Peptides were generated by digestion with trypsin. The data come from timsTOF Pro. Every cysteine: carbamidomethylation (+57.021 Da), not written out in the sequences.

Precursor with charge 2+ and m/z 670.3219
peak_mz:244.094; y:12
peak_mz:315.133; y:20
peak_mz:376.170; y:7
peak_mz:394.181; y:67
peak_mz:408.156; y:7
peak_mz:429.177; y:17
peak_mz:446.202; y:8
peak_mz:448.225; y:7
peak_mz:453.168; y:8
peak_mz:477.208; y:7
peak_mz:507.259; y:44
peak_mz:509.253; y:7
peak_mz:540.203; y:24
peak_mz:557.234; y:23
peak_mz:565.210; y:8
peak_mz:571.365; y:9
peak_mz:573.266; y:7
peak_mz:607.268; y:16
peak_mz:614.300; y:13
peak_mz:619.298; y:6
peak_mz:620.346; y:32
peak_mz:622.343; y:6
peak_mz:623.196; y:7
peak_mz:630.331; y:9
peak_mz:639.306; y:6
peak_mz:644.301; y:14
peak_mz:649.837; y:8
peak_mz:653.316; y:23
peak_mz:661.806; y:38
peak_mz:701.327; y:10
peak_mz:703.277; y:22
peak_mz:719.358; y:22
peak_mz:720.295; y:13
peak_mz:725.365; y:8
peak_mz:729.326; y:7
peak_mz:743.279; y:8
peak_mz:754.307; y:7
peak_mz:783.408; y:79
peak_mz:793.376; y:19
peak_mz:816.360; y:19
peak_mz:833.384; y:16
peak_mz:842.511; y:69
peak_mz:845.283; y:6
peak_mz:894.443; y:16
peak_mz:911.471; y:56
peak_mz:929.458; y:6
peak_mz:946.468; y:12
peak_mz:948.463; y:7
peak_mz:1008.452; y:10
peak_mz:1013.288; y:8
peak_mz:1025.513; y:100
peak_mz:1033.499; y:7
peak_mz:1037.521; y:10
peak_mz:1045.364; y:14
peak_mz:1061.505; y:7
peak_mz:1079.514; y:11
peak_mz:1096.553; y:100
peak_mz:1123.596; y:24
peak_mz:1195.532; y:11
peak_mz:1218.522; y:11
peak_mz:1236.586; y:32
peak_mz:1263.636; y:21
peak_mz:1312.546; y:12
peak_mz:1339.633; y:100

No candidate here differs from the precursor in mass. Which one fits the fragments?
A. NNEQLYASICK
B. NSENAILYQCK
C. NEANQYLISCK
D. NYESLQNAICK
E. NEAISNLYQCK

NEANQYLISCK (C). Totals of matched b and y ions: 3 for A, 1 for B, 15 for C, 2 for D and 5 for E.

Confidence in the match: 99%
Matched peaks: 244.094 [b2] | 315.133 [b3] | 376.170 [y3-H2O] | 394.181 [y3] | 429.177 [b4] | 477.208 [int ANQY] | 507.259 [y4] | 540.203 [b5-NH3] | 557.234 [b5] | 620.346 [y5] | 661.806 [prec-NH3++] | 703.277 [b6-NH3] | 720.295 [b6] | 783.408 [y6] | 816.360 [b7-NH3] | 833.384 [b7] | 894.443 [y7-NH3] | 911.471 [y7] | 946.468 [b8] | 1025.513 [y8] | 1033.499 [b9] | 1096.553 [y9] | 1339.633 [prec]